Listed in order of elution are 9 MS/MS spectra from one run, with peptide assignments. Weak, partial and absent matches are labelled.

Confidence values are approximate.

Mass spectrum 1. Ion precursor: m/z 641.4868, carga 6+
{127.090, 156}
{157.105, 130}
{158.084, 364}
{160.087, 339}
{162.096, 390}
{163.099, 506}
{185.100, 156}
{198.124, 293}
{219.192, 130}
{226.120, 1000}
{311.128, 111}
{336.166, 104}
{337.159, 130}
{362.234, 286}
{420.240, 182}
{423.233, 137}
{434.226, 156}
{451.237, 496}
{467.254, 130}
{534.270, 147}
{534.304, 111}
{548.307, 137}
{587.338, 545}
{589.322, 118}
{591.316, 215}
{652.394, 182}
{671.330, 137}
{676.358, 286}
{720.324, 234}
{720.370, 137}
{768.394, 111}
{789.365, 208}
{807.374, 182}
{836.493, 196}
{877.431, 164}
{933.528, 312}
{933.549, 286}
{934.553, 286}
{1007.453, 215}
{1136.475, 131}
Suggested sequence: (itraq8)-DGGGESAEEAQPQPQPQPQPQPQPQPPSSNK(itraq8) (prob. 0.60)
Peaks accounted for: 420.240 -> b1; 652.394 -> y3; 789.365 -> b6-H2O; 807.374 -> b6; 836.493 -> y5; 933.528 -> y6; 1007.453 -> b8

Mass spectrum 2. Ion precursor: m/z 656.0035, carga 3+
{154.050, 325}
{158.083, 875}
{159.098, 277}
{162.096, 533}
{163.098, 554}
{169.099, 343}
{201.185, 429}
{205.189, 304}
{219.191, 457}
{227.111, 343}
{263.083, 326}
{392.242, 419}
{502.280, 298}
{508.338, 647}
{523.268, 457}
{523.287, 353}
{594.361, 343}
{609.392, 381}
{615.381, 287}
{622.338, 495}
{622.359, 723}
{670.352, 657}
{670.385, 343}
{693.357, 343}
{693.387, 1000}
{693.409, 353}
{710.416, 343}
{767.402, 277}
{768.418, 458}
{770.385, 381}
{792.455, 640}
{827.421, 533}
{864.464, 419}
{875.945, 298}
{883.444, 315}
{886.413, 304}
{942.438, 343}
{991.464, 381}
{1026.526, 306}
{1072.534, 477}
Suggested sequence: (itraq8)-SMVAVM(ox)DSDTTGK(itraq8) (prob. 0.99)
Precursor mass error: -6.2 ppm
Cleavages seen: 7 of 12
From protein: EF-hand domain-containing protein (PCYOX1, A0ABI7ZTT2)
Order taken from the database: M6-T10, G12-K13
Peaks accounted for: 392.242 -> b1; 508.338 -> y2; 523.287 -> b2; 594.361 -> a3; 609.392 -> y3; 622.359 -> b3; 693.387 -> b4; 693.409 -> y4-NH3; 792.455 -> b5

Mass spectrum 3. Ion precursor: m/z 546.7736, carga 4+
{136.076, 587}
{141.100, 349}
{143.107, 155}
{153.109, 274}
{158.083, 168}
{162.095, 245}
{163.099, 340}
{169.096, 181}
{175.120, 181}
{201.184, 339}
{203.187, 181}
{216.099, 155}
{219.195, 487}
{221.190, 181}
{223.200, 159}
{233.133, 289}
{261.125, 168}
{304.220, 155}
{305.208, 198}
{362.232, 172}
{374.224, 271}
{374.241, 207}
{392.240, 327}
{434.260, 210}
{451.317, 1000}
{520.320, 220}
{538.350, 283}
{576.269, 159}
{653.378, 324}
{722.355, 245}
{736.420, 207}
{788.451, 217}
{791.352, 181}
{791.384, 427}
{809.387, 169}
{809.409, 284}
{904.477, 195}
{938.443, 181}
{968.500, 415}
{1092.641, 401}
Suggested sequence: (itraq8)-SQSDSFPYPAM(ox)DSK(itraq8) (prob. 0.99)
Precursor mass error: -0.6 ppm
Cleavages seen: 7 of 13
From protein: Spt5 C-terminal domain-containing protein (SRRM2, A0ABI7WIZ0)
Order taken from the database: Q2-D4, F6-Y8, P9-M11
Peaks accounted for: 136.076 -> imm Y; 392.240 -> b1; 451.317 -> y1; 538.350 -> y2; 653.378 -> y3; 722.355 -> b4; 791.384 -> b5-H2O; 809.387 -> b5; 938.443 -> b6-H2O; 968.500 -> y6

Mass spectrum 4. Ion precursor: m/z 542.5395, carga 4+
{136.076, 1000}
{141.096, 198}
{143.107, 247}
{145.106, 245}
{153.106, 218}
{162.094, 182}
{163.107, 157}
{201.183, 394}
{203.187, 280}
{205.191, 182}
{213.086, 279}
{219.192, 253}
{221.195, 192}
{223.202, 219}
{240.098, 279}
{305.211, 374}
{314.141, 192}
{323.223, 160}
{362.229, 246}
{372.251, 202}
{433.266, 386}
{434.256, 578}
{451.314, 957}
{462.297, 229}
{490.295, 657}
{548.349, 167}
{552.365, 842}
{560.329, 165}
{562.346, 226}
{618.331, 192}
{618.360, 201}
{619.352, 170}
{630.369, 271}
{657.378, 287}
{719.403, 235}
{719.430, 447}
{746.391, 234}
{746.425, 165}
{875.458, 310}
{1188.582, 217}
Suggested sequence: (itraq8)-GQQQETETFYVTK(itraq8) (prob. 0.99)
Precursor mass error: -6.0 ppm
Cleavages seen: 7 of 12
From protein: Rho GTPase activating protein 4 (ARHGAP4, A0ABI7VRY7)
Order taken from the database: T6-V11
Peaks accounted for: 136.076 -> imm Y; 362.229 -> b1; 451.314 -> y1; 462.297 -> a2; 490.295 -> b2; 552.365 -> y2; 618.360 -> b3; 746.425 -> b4; 875.458 -> b5; 1188.582 -> b8-H2O

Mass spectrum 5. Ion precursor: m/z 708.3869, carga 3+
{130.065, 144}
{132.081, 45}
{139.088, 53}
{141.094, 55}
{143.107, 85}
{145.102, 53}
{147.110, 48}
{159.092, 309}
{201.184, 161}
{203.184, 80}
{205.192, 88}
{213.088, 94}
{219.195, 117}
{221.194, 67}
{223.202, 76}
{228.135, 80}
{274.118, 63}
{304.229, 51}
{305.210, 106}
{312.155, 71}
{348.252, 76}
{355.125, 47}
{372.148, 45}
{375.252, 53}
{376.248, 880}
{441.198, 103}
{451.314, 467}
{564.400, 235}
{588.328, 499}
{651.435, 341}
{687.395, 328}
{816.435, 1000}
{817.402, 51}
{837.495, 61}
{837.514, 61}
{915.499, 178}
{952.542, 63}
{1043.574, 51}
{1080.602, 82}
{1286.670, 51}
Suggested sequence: (itraq8)-APDVEVQGADWSLK(itraq8) (prob. 0.99)
Precursor mass error: -6.2 ppm
Cleavages seen: 11 of 13
From protein: AHNAK nucleoprotein (AHNAK, A0ABI8ARF9)
Order taken from the database: P2-D3, G8-A9
Peaks accounted for: 159.092 -> imm W; 213.088 -> PD internal; 228.135 -> VQ internal; 274.118 -> WS internal; 305.210 -> whole tag; 312.155 -> PDV internal; 348.252 -> a1; 372.148 -> QGAD internal; 376.248 -> b1; 441.198 -> PDVE internal; 451.314 -> y1; 564.400 -> y2; 588.328 -> b3; 651.435 -> y3; 687.395 -> b4; 816.435 -> b5; 837.514 -> y4; 915.499 -> b6; 952.542 -> y5; 1043.574 -> b7; 1080.602 -> y7; 1286.670 -> b10

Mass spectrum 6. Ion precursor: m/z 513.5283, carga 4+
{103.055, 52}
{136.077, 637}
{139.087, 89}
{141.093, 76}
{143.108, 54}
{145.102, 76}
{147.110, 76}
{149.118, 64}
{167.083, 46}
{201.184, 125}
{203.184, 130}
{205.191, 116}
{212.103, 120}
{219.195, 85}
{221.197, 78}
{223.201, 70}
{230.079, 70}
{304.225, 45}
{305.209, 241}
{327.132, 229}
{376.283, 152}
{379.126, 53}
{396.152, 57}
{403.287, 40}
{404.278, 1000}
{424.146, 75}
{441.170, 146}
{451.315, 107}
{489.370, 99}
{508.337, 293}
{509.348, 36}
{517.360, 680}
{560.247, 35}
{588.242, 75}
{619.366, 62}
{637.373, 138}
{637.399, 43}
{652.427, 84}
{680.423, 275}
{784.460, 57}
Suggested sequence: (itraq8)-VLYPNDNFFEGK(itraq8) (prob. 0.99)
Precursor mass error: -7.0 ppm
Cleavages seen: 6 of 11
Order taken from the database: P4-F9
Peaks accounted for: 136.077 -> imm Y; 212.103 -> PN internal; 305.209 -> whole tag; 376.283 -> a1; 404.278 -> b1; 441.170 -> PNDN internal; 451.315 -> y1; 489.370 -> a2; 508.337 -> y2; 517.360 -> b2; 588.242 -> PNDNF internal; 619.366 -> y3-H2O; 637.373 -> y3; 652.427 -> a3; 680.423 -> b3

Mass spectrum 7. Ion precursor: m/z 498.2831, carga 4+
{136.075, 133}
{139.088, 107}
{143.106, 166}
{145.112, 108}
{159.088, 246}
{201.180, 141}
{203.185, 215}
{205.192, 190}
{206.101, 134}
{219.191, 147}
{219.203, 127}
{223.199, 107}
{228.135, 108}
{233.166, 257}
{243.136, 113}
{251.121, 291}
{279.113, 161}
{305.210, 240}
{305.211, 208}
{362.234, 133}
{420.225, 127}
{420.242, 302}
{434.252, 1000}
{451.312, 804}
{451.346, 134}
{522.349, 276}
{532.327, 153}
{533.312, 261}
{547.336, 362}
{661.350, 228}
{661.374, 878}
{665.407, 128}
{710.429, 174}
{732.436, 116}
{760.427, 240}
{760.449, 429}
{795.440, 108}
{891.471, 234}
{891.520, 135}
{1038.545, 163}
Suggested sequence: (itraq8)-ELNVMFIETSAK(itraq8) (prob. 0.99)
Precursor mass error: -1.7 ppm
Cleavages seen: 10 of 11
From protein: RAB6A, member RAS oncogene family (RAB6A, A0ABI7YVD7)
Order taken from the database: T9-S10
Peaks accounted for: 251.121 -> MF-CO internal; 279.113 -> MF internal; 305.210 -> whole tag; 420.242 -> y5^2+; 434.252 -> b1; 451.312 -> y1; 522.349 -> y2; 547.336 -> b2; 661.374 -> b3; 710.429 -> y4; 760.449 -> b4; 891.471 -> b5; 1038.545 -> b6

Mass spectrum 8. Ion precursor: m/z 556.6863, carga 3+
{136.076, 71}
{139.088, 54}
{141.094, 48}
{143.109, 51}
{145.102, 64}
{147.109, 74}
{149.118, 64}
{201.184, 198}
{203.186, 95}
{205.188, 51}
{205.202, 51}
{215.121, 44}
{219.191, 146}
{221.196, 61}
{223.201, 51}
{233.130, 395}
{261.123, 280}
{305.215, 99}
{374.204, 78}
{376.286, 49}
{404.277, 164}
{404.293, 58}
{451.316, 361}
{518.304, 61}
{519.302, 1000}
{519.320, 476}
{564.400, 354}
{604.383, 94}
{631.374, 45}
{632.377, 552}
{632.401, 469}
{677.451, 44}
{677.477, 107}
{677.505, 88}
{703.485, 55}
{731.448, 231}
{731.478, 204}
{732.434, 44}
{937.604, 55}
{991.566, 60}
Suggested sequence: (itraq8)-VDLVPYLLK(itraq8) (prob. 0.99)
Precursor mass error: -6.7 ppm
Cleavages seen: 7 of 8
From protein: J domain-containing protein (DNAJC13, A0ABI8A840)
Order taken from the database: P5-Y6
Peaks accounted for: 136.076 -> imm Y; 261.123 -> PY internal; 374.204 -> PYL internal; 376.286 -> a1; 404.277 -> b1; 451.316 -> y1; 519.302 -> b2; 564.400 -> y2; 604.383 -> a3; 632.401 -> b3; 677.477 -> y3; 731.448 -> b4; 937.604 -> y5; 991.566 -> b6

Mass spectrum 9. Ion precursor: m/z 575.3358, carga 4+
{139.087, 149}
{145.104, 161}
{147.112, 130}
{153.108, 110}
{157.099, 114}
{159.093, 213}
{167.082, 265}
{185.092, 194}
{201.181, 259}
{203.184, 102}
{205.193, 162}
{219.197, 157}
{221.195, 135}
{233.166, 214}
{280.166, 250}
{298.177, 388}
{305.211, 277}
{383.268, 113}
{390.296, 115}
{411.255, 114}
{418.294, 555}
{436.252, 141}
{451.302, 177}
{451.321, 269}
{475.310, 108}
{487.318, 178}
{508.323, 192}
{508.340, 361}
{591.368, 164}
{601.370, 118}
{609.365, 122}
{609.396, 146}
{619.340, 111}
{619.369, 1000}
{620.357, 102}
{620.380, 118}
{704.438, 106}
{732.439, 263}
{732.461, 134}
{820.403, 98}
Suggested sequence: (itraq8)-ISNIPSLIFLDATTGK(itraq8) (prob. 0.90)
Precursor mass error: -13.7 ppm
Cleavages seen: 6 of 15
From protein: Nucleoredoxin (NXN, A0ABI8ANU8)
Order taken from the database: S2-N3, P5-T13
Peaks accounted for: 280.166 -> IPS-H2O internal; 298.177 -> IPS internal; 390.296 -> a1; 418.294 -> b1; 451.321 -> y1; 487.318 -> b2-H2O; 508.340 -> y2; 591.368 -> a3; 601.370 -> b3-H2O; 609.396 -> y3; 619.369 -> b3; 732.461 -> b4

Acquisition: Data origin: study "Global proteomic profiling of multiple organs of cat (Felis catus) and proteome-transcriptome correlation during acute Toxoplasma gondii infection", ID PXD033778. The sample derives from Felis catus. Recorded for this sample: time: 7 days post-infection. Digestion enzyme: trypsin. Spectra were acquired on TripleTOF 5600.